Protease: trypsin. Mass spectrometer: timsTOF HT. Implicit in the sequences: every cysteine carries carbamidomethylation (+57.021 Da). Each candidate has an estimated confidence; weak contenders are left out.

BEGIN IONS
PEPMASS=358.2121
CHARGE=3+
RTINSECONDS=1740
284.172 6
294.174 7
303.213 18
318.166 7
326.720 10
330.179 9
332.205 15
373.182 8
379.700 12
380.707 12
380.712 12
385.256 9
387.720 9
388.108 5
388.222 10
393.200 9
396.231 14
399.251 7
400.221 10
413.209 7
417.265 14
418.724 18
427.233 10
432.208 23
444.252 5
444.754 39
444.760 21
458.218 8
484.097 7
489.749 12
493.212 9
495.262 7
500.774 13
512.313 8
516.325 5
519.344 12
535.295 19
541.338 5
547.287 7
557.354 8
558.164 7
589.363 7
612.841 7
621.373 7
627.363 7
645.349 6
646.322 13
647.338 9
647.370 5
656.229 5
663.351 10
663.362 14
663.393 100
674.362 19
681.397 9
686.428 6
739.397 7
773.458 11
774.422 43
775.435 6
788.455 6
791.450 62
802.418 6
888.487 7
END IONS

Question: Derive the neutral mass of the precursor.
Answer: 1071.614 Da, obtained as 3 × (m/z − 1.00728).

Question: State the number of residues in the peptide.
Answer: It has 9 residues.

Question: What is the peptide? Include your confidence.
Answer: ALPQFVNRK, 0.99

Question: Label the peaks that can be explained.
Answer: y2 at 303.21; y5 2+ at 332.21; y6-NH3 2+ at 387.72; y6 2+ at 396.23; y3 at 417.27; y7 2+ at 444.75; y4 at 516.33; y5 at 663.39; y6-NH3 at 774.42; y6 at 791.45